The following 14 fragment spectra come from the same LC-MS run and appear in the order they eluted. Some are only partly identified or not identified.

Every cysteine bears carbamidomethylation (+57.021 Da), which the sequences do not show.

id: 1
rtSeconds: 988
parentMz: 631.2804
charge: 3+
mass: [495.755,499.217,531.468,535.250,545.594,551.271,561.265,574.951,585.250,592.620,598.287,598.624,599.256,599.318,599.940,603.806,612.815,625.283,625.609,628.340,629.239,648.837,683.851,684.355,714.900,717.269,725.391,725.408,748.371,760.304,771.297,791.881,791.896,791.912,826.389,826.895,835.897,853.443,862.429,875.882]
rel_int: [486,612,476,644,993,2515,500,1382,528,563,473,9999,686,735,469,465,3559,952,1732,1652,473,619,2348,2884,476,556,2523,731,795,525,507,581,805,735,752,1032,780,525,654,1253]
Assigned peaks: 628.340: y5 | 725.391: y6 | 853.443: y7 | 495.755: y8^2 | 612.815: y10^2 | 683.851: y12^2 | 748.371: y13^2 | 791.896: y14^2 | 603.806: y10-H2O^2 | 826.389: y15-H3PO4^2 | 499.217: b6-H3PO4 | 598.624: parent-H3PO4^3 | 625.283: parent-H2O^3 | 625.609: parent-NH3^3 | 684.355: y12^2 M+1 | 826.895: y15-H3PO4^2 M+1
Ranking: {"AAS[Phospho]SEAAPHHQPPLENR": "75%", "AASS[Phospho]EAAPHHQPPLENR": "25%"}
The doubt is over which residue is modified.
From protein: Striated muscle preferentially expressed protein kinase (SPEG, Q15772)

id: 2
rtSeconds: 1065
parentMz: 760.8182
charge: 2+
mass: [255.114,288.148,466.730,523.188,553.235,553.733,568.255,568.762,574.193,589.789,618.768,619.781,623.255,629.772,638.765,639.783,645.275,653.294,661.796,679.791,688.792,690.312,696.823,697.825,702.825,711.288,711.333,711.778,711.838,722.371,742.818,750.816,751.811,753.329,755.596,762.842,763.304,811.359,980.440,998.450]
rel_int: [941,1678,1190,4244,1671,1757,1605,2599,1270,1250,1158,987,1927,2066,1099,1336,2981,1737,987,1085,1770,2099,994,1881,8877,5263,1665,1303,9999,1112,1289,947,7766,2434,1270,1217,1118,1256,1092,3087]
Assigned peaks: 523.188: y4 | 645.275: y12^2 | 688.792: y13^2 | 553.235: b6 | 998.450: b11 | 568.255: b12^2 | 679.791: y13-H2O^2 | 980.440: b11-H2O | 653.294: b14-H3PO4^2 | 711.838: parent-H3PO4^2 | 751.811: parent-H2O^2
Ranking: {"GSSPSHSATSVHTS[Phospho]V": "75%", "GSSPSHSATSVHT[Phospho]SV": "15%"}
The doubt is over which residue is modified.
From protein: Phosphatidylinositol-3-phosphate phosphatase MTMR1 (MTMR1, Q13613)

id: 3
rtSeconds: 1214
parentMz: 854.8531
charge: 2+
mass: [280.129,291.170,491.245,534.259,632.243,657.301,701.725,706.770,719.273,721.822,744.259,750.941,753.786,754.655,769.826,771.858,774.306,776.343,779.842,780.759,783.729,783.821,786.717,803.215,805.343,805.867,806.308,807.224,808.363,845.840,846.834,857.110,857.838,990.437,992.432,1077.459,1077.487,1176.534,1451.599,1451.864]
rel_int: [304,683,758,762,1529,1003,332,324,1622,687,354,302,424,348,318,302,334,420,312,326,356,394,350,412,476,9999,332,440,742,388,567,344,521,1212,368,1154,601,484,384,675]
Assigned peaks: 491.245: y5 | 990.437: y10 | 1077.459: y11 | 1176.534: y12 | 657.301: y13^2 | 721.822: y14^2 | 632.243: b5 | 719.273: b6 | 805.867: parent-H3PO4^2
Ranking: {"S[Phospho]VEHVSPDTADAESGK": "90%"}
Precursor error: -4.2 ppm
From protein: RB1-inducible coiled-coil protein 1 (RB1CC1, Q8TDY2)

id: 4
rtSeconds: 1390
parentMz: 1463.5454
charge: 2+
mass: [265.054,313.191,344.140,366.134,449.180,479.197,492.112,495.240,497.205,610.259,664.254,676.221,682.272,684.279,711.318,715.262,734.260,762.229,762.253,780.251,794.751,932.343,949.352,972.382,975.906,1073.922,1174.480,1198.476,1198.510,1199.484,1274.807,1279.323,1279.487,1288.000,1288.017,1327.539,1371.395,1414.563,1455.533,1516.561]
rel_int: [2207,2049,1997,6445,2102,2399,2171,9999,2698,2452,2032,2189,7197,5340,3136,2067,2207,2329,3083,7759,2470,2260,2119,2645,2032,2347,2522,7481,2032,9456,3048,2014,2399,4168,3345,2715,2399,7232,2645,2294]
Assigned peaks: 495.240: y5 | 610.259: y6 | 711.318: y7 | 972.382: y9 | 1198.476: y11 | 1327.539: y12 | 1414.563: y13 | 1073.922: y20^2 | 780.251: b7 | 682.272: b7-H3PO4 | 762.253: b7-H2O | 1199.484: y11 M+1
Ranking: {"NAS[Phospho]PNSEPCSSDSVSEPECTTDSSSSK": "60%", "NASPNS[Phospho]EPCSSDSVSEPECTTDSSSSK": "25%"}
The doubt is over which residue is modified.
From protein: Vacuolar protein sorting-associated protein 54 (VPS54, Q9P1Q0)

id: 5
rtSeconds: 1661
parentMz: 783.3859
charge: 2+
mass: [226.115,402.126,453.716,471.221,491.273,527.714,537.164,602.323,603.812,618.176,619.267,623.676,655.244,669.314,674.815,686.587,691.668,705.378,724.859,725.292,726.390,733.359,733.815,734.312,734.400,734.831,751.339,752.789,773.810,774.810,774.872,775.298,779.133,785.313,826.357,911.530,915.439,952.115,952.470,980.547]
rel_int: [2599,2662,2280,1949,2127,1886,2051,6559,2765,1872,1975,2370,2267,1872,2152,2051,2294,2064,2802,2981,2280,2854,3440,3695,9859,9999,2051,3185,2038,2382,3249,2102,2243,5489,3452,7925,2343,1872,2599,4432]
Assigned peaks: 602.323: y5 | 911.530: y8 | 603.812: y10^2 | 655.244: b6 | 980.547: y9-H3PO4 | 471.221: b5-NH3 | 734.400: parent-H3PO4^2 | 774.872: parent-NH3^2
Ranking: {"SASNKS[Phospho]PLVLEANR": "90%"}
Precursor error: -2.4 ppm
From protein: Ubiquitin carboxyl-terminal hydrolase BAP1 (BAP1, Q92560)

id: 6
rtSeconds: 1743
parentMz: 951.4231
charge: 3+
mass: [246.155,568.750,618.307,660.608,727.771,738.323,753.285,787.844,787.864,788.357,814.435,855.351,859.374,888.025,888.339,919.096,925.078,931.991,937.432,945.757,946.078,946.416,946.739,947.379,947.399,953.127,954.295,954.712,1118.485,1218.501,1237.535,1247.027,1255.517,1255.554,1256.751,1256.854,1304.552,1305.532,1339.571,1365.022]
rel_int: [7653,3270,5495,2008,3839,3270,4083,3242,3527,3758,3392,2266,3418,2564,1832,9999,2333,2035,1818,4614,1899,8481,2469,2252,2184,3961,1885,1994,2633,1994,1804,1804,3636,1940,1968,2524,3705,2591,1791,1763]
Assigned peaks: 246.155: y2 | 859.374: y15^2 | 618.307: b5 | 738.323: b12^2 | 787.864: b13^2 | 1339.571: b23^2 | 1118.485: b9-NH3 | 1237.535: b21-H2O^2 | 945.757: parent-NH3^3
Ranking: {"TVCTRPPRS[Phospho]PNEVSLEQESEDDAR": "85%"}
Precursor error: +1.1 ppm
From protein: FERM, ARHGEF and pleckstrin domain-containing protein 2 (FARP2, O94887)

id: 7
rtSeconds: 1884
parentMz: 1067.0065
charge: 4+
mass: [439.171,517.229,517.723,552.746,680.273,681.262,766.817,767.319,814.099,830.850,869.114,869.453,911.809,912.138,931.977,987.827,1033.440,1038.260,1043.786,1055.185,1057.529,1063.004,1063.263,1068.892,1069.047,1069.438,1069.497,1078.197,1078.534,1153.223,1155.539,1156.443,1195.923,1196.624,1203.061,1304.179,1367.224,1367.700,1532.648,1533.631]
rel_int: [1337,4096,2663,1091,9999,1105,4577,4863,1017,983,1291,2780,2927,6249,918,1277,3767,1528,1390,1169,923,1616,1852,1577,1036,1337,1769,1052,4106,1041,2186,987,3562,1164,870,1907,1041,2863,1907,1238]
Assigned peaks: 439.171: y3 | 680.273: y6 | 1033.440: y9 | 517.229: y9^2 | 552.746: y10^2 | 1532.648: y14 | 766.817: y14^2 | 830.850: y15^2 | 1055.185: y30^3 | 869.114: b25^3 | 1367.224: b26^2 | 911.809: b26^3 | 1078.197: b31^3 | 1153.223: b33^3 | 1195.923: b34^3 | 767.319: y14^2 M+1 | 869.453: b25^3 M+1 | 912.138: b26^3 M+1
Ranking: {"VHEPPREDAAPTKPAPPAPPPPQNLQPESDAPQQPGSS[Phospho]PR": "50%", "VHEPPREDAAPTKPAPPAPPPPQNLQPESDAPQQPGS[Phospho]SPR": "10%"}
The doubt is over which residue is modified.

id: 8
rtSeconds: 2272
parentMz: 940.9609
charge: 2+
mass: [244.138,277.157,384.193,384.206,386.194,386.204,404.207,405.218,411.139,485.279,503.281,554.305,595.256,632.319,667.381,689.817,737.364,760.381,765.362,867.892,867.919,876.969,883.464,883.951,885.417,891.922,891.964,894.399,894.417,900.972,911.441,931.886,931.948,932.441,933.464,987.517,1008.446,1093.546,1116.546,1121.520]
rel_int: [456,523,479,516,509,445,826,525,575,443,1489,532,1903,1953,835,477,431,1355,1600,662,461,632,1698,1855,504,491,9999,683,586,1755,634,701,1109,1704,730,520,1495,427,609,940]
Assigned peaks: 404.207: y3 | 503.281: y4 | 632.319: y5 | 760.381: y6 | 987.517: y8 | 1116.546: y9 | 244.138: b2 | 411.139: b3 | 595.256: b5 | 765.362: b7 | 894.417: b8 | 1008.446: b9 | 1121.520: b10 | 689.817: b12^2 | 867.919: b15^2 | 386.204: y3-H2O | 485.279: y4-H2O | 384.193: b4-H3PO4 | 554.305: b6-H3PO4 | 667.381: b7-H3PO4 | 737.364: a7 | 891.964: parent-H3PO4^2 | 931.948: parent-H2O^2 | 932.441: parent-NH3^2
Ranking: {"RSS[Phospho]AIGIENIQEVQEK": "75%", "RS[Phospho]SAIGIENIQEVQEK": "25%"}
The doubt is over which residue is modified.
From protein: Rap1 GTPase-activating protein 1 (RAP1GAP, P47736)

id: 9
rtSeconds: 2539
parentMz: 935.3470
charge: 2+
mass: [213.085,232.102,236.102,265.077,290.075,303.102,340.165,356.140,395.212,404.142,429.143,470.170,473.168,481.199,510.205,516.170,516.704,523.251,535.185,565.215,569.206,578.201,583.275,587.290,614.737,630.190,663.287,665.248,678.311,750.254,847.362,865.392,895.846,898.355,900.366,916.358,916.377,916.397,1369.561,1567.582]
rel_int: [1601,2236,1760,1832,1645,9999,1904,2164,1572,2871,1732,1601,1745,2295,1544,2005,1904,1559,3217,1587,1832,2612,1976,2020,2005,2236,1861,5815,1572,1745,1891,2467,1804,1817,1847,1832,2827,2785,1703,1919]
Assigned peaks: 665.248: y5 | 473.168: y7^2 | 1567.582: y13 | 303.102: b2 | 404.142: b3 | 578.201: b5 | 847.362: y7-H3PO4 | 481.199: LSS[Phospho]L internal
Ranking: {"[Acetyl]-METSSM[Oxidation]LSS[Phospho]LNDECK": "50%", "[Acetyl]-METSSM[Oxidation]LS[Phospho]SLNDECK": "25%", "[Acetyl]-METS[Phospho]SM[Oxidation]LSSLNDECK": "10%", "[Acetyl]-METSS[Phospho]M[Oxidation]LSSLNDECK": "5%"}
The doubt is over which residue is modified.
From protein: Protein FAM83B (FAM83B, Q5T0W9)

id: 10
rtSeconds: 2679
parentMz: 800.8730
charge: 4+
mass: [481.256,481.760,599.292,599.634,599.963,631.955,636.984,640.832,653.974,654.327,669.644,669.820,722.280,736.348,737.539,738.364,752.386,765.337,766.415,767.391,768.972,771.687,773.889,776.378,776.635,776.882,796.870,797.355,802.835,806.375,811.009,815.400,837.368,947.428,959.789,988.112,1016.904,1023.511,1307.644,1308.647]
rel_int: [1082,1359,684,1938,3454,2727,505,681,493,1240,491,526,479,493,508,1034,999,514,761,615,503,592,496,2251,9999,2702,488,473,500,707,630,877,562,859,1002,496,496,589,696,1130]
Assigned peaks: 767.391: y7 | 481.256: y9^2 | 669.820: y12^2 | 815.400: y15^2 | 947.428: y17^2 | 631.955: y17^3 | 669.644: y18^3 | 1307.644: b11 | 654.327: b11^2 | 653.974: b17^3 | 766.415: y15-H3PO4^2 | 776.378: parent-H3PO4^4
Ranking: {"VKEVHDELEDLPS[Phospho]PPPPLS[Phospho]PPPTTSPHK": "85%", "VKEVHDELEDLPS[Phospho]PPPPLSPPPTTS[Phospho]PHK": "5%"}
The doubt is over which residue is modified.
Precursor error: -7.8 ppm
From protein: Gephyrin (GPHN, Q9NQX3)

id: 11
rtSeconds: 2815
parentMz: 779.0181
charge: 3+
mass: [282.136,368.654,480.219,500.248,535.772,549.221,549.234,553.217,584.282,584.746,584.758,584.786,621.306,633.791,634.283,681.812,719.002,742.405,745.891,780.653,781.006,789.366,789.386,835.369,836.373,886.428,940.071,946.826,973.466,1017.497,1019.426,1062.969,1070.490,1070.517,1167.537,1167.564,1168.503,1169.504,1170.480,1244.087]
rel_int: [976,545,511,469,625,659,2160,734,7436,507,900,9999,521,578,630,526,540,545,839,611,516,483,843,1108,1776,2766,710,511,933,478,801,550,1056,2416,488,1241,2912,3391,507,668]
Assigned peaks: 789.366: y7 | 886.428: y8 | 973.466: y9 | 1070.517: y10 | 1167.564: y11 | 584.282: y11^2 | 368.654: b6^2 | 835.369: b7 | 549.234: b9^2 | 1168.503: b10 | 584.758: b10^2 | 681.812: b12^2 | 500.248: b9-H3PO4^2 | 535.772: b10-H3PO4^2 | 584.786: y11^2 M+1 | 1169.504: b10 M+1
Ranking: {"RLSDS[Phospho]PVFDAPPSPPDSLSDR": "75%", "RLS[Phospho]DSPVFDAPPSPPDSLSDR": "15%"}
The doubt is over which residue is modified.
From protein: mRNA decay activator protein ZFP36L2 (ZFP36L2, P47974)

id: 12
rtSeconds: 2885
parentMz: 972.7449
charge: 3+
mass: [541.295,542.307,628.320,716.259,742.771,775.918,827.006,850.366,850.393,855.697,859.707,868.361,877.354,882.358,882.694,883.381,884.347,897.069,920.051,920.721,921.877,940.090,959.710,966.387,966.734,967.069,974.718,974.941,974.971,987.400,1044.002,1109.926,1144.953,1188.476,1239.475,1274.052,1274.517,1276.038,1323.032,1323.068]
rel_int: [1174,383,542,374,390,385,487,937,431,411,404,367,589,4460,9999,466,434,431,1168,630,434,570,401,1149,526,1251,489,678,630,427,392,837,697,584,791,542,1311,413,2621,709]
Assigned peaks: 716.259: y6 | 921.877: y17^2 | 1144.953: y21^2 | 1188.476: y22^2 | 1274.517: y24^2 | 1323.032: y25^2 | 882.358: y25^3 | 920.051: y26^3 | 541.295: b6 | 628.320: b7 | 884.347: y8-H2O | 1274.052: y25-H3PO4^2 | 940.090: parent-H3PO4^3 | 966.734: parent-H2O^3 | 967.069: parent-NH3^3 | 882.694: y25^3 M+1
Ranking: {"TGLPATSAMDEGLTSGHSDWSVGSEES[Phospho]K": "20%", "TGLPATSAMDEGLTSGHSDWSVGS[Phospho]EESK": "20%", "TGLPATSAMDEGLTSGHSDWS[Phospho]VGSEESK": "10%"}
The doubt is over which residue is modified.

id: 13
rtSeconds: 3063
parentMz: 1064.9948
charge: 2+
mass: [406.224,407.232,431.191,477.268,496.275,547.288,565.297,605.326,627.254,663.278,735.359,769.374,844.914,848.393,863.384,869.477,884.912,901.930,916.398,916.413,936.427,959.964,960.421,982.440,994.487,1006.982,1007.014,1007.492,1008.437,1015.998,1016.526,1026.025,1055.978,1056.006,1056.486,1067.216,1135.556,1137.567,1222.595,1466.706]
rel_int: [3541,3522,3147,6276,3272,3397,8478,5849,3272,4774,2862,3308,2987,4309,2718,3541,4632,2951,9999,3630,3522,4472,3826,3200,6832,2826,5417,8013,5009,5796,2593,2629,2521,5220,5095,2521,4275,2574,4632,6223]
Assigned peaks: 406.224: y4 | 477.268: y5 | 605.326: y6 | 1135.556: y11 | 1222.595: y12 | 1466.706: y14 | 916.413: y17^2 | 1008.437: y19^2 | 496.275: b5 | 663.278: b6 | 565.297: b6-H3PO4 | 1015.998: parent-H3PO4^2 | 1055.978: parent-H2O^2 | 1056.486: parent-NH3^2
Ranking: {"LPSPTS[Phospho]PFSSLSQDQAATSK": "90%"}
Precursor error: +1.2 ppm
From protein: LIM domain only protein 7 (LMO7, Q8WWI1)

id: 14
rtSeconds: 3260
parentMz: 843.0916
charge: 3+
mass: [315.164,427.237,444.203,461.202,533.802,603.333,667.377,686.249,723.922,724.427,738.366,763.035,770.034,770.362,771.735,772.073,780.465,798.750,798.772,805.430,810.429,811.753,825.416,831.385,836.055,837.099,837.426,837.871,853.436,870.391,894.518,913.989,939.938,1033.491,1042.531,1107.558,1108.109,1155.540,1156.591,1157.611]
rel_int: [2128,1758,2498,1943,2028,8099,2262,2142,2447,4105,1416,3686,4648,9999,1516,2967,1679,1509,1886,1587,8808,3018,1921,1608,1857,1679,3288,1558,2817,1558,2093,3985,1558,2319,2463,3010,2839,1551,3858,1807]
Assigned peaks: 853.436: y7 | 427.237: y7^2 | 603.333: y11^2 | 667.377: y12^2 | 723.922: y13^2 | 780.465: y14^2 | 894.518: y16^2 | 1042.531: y18^2 | 1156.591: y20^2 | 315.164: b3 | 444.203: b4 | 870.391: b8-H3PO4 | 810.429: parent-H3PO4^3 | 837.099: parent-H2O^3 | 837.426: parent-NH3^3 | 724.427: y13^2 M+1
Ranking: {"SQVET[Phospho]DDLILKPGVVHVIDVDR": "90%"}
Precursor error: -8.0 ppm
From protein: Aquaporin-4 (AQP4, P55087)

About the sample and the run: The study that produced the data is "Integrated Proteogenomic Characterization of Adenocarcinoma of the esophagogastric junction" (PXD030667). Sample from Homo sapiens. The peptides come from proteins digested with trypsin. For these measurements the instrument was autoflex.